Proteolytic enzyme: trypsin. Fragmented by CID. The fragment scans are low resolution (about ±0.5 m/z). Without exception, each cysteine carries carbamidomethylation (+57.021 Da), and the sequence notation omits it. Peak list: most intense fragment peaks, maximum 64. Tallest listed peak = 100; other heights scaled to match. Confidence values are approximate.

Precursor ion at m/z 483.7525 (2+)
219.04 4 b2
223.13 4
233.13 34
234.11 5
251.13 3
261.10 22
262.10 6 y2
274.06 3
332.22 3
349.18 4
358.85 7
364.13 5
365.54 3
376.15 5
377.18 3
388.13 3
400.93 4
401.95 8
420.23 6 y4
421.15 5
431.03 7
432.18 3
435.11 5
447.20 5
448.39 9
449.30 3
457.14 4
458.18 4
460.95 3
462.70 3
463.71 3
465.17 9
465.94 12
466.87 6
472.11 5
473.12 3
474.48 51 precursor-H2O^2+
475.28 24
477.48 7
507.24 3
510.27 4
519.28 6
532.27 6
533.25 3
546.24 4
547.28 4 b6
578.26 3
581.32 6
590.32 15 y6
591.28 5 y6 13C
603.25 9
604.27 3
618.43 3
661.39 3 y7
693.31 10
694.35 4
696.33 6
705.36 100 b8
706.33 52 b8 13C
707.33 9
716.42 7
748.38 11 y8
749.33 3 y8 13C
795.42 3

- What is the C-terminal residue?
  The residue is arginine (R).

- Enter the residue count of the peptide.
  10 residues.

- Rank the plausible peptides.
  FASAGLASSR (99%)

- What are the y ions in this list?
  y2, y4, y6, y7 and y8.